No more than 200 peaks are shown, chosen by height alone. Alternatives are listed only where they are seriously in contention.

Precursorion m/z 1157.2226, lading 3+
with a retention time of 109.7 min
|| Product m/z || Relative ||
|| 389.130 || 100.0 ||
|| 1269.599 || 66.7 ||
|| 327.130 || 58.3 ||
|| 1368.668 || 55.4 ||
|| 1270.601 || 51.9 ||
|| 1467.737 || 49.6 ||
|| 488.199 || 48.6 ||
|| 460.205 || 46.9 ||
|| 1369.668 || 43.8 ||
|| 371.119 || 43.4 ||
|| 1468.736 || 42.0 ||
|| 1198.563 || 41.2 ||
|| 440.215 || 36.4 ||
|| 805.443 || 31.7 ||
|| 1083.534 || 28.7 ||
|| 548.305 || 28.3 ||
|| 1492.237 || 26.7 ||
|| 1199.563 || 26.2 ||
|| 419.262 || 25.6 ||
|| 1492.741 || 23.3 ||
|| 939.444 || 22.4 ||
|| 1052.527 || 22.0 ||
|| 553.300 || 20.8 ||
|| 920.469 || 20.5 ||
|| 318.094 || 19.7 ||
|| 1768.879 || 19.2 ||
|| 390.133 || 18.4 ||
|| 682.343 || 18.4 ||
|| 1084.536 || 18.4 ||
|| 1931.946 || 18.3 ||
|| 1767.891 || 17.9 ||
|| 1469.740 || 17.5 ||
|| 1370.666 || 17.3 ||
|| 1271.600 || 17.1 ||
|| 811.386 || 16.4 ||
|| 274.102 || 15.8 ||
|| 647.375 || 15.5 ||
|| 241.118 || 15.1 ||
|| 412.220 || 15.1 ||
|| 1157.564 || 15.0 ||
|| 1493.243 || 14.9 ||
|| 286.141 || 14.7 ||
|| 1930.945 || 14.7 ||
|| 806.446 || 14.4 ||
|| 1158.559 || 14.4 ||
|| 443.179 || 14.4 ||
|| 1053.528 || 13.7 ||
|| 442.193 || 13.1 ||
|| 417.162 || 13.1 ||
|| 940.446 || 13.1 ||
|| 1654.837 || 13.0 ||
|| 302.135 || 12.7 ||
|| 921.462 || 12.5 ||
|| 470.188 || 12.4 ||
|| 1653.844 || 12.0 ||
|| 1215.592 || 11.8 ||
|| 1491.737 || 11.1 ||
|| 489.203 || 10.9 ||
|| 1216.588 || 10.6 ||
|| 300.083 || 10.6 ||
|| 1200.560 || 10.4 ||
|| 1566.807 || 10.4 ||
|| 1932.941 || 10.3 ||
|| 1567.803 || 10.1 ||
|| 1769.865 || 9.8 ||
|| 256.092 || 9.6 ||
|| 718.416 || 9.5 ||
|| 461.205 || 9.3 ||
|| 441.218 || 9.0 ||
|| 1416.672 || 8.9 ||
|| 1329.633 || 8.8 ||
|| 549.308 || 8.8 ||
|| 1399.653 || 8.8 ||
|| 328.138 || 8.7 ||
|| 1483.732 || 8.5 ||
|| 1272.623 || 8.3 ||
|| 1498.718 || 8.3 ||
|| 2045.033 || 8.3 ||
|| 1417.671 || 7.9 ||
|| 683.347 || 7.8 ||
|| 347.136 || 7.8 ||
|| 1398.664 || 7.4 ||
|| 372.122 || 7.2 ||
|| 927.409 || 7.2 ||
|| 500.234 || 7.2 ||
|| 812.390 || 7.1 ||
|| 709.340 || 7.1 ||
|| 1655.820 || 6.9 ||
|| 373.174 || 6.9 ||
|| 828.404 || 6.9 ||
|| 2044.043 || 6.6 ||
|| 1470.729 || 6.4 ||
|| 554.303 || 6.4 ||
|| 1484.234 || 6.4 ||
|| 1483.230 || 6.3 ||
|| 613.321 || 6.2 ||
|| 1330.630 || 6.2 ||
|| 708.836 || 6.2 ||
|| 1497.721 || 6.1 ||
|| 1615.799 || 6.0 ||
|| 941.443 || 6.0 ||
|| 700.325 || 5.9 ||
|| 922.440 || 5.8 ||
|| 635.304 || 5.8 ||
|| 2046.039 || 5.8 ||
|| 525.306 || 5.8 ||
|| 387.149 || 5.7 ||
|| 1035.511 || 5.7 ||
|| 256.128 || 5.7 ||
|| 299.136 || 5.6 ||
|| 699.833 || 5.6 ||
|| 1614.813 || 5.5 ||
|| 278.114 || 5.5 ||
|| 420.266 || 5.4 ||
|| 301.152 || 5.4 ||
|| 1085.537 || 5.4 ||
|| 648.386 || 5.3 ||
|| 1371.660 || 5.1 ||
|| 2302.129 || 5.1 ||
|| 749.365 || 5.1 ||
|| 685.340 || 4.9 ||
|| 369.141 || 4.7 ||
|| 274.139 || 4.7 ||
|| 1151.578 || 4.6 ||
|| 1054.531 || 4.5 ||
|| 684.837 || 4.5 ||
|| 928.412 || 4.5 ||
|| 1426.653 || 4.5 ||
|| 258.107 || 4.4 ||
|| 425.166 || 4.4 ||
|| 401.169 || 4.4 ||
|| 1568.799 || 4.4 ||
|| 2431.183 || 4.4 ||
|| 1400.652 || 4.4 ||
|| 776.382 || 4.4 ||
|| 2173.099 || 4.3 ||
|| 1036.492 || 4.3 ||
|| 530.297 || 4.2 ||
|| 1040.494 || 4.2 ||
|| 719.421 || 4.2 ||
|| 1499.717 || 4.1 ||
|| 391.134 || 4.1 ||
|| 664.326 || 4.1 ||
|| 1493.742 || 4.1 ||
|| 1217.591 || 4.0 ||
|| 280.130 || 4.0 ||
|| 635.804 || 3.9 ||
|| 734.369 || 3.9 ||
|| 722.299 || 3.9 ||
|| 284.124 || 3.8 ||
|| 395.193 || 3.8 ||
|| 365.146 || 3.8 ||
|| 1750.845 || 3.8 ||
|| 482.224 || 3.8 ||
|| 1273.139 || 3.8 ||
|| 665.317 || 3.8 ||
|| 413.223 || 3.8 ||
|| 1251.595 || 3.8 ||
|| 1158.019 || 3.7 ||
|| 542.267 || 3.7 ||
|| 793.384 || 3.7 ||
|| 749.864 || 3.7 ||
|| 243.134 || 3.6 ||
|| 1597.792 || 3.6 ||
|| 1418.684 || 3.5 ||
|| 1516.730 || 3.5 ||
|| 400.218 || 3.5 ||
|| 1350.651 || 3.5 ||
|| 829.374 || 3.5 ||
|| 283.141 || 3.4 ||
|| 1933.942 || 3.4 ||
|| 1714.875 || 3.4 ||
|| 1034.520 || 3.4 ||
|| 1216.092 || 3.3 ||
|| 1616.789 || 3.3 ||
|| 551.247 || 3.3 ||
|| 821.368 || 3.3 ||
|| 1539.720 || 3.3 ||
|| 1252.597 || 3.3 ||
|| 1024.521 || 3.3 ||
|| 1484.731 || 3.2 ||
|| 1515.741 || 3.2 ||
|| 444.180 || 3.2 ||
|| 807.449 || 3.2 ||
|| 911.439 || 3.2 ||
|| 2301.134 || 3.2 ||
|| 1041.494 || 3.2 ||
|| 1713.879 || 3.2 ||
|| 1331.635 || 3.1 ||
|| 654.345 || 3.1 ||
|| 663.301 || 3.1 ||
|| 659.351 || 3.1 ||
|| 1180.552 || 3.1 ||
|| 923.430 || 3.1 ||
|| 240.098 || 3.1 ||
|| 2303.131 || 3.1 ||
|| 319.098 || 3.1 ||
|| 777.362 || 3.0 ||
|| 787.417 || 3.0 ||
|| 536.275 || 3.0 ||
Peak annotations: internal EQ-18 at 240.098; internal LE at 243.134; b3-18 at 256.092; internal EQ at 258.107; b3 at 274.102; internal YN at 278.114; internal NSV-18 at 283.141; internal SDV-18 at 284.124; internal VAD at 286.141; internal DSD-18 at 300.083; internal NSV at 301.152; internal SDV at 302.135; internal DSD at 318.094; internal DSD isotope at 319.098; internal PND at 327.130; internal YNS-18 at 347.136; internal YNS at 365.146; b4-18 at 371.119; b4-18 isotope at 372.122; internal DSAV at 373.174; b4 at 389.130; b4 isotope at 390.133; b4 2nd isotope at 391.134; internal NSVV at 400.218; internal DSDV at 417.162; y3 at 419.262; y3 isotope at 420.266; internal PNDI at 440.215; internal PNDI isotope at 441.218; a5 at 460.205; a5 isotope at 461.205; b5-18 at 470.188; b5 at 488.199; b5 isotope at 489.203; internal LEEQ at 500.234; y4-18 at 530.297; y9^2+ at 542.267; y4 at 548.305; y4 isotope at 549.308; internal PNDIL at 553.300; internal PNDIL isotope at 554.303; y11^2+ at 635.304; y11^2+ isotope at 635.804; y5 at 647.375; internal PNDILE at 682.343; internal PNDILE isotope at 683.347; y12^2+ at 684.837; y12^2+ isotope at 685.340; y6 at 718.416; y6 isotope at 719.421; y13^2+ at 734.369; y7 at 805.443; y7 isotope at 806.446; y7 2nd isotope at 807.449; y8 at 920.469; b9 at 927.409; b9 isotope at 928.412; b10 at 1040.494; b10 isotope at 1041.494; y9 at 1083.534; y9 isotope at 1084.536; y9 2nd isotope at 1085.537; y10-18 at 1180.552; y10 at 1198.563; y10 isotope at 1199.563; y10 2nd isotope at 1200.560; y21^2+ at 1215.592; y21^2+ isotope at 1216.092; y11-18 at 1251.595; y11-18 isotope at 1252.597; y11 at 1269.599; y11 isotope at 1270.601; y11 2nd isotope at 1271.600; y12-18 at 1350.651; y12 at 1368.668; y12 isotope at 1369.668; y12 2nd isotope at 1370.666; y12 3rd isotope at 1371.660; y13 at 1467.737; y13 isotope at 1468.736; y13 2nd isotope at 1469.740; y26-17^2+ at 1483.230; y26-17^2+ isotope at 1483.732; y26-17^2+ 2nd isotope at 1484.234; y26-17^2+ 3rd isotope at 1484.731; y26^2+ at 1491.737; y26^2+ isotope at 1492.237; y26^2+ 2nd isotope at 1492.741; y26^2+ 3rd isotope at 1493.243; b14 at 1539.720; y14 at 1566.807; y14 isotope at 1567.803; y14 2nd isotope at 1568.799; y15 at 1653.844; y15 isotope at 1654.837; y16-17 at 1750.845; y16 at 1767.891; y17 at 1930.945; y17 isotope at 1931.946; y17 2nd isotope at 1932.941; y17 3rd isotope at 1933.942; y18 at 2044.043; y18 isotope at 2045.033; y18 2nd isotope at 2046.039; y20 at 2301.134; y20 isotope at 2302.129; y20 2nd isotope at 2303.131
Top hit: ADSDVPNDILEEQLYNSVVVADYDSAVEK(+57.02)SK - likely; or ADSDVPNDILEEQLYNSVVVADYDSAVEKSK(+57.02) - long shot

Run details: The sample is from Bombyx mori. Sample details: material: whole animal; time: egg, freshly laid (white); stage: egg. Digestion enzyme: trypsin. Recorded with HCD fragmentation (instrument: Orbitrap Exploris 480).